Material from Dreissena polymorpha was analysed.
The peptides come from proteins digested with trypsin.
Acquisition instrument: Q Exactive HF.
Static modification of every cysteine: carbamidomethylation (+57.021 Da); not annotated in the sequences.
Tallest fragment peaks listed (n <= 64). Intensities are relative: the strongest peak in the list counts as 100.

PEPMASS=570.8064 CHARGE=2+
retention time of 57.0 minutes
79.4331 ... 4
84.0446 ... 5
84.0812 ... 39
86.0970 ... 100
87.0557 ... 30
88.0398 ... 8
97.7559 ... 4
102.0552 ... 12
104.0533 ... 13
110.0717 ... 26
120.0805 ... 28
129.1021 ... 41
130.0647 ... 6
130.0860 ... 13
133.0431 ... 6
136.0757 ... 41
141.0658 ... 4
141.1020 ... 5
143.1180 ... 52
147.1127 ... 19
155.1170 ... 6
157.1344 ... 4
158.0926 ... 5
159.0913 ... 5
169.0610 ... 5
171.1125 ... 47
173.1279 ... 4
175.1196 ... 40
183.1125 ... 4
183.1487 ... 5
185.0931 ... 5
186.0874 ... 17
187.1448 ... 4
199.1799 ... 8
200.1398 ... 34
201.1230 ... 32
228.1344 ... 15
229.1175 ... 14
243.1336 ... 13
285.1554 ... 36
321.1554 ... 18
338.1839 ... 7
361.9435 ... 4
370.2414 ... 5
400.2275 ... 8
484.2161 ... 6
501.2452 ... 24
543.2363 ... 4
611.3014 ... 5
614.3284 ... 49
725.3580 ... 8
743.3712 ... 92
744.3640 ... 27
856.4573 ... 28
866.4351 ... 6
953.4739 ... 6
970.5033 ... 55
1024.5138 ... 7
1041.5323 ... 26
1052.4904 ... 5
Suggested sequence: VANIELYYR
Estimated confidence: high, 99%
Alternatives: none in contention
Modifications: none
Formula: C53H81N13O15
Matched intensity: 67%
Bonds covered: 8 of 8
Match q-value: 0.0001
Protein match: Clathrin heavy chain (DPMN_010657, A0A9D4N2J7)
Residues: 700-708
Protein's organism: Dreissena polymorpha
Neutral mass: 1139.598 Da
Peak assignments: [(84.0446, "imm. E-H2O"), (86.0970, "imm. L/I"), (87.0557, "imm. N"), (102.0552, "imm. E"), (136.0757, "imm. Y"), (143.1180, "a2"), (158.0926, "y1-NH3"), (171.1125, "b2"), (175.1196, "y1"), (186.0874, "int. AN"), (200.1398, "int. NI-CO"), (228.1344, "int. NI"), (243.1336, "int. IE"), (285.1554, "b3"), (321.1554, "y2-NH3"), (338.1839, "y2"), (484.2161, "y3-NH3"), (501.2452, "y3"), (614.3284, "y4"), (725.3580, "y5-H2O"), (743.3712, "y5"), (856.4573, "y6"), (953.4739, "y7-NH3"), (970.5033, "y7"), (1024.5138, "y8-NH3"), (1041.5323, "y8")]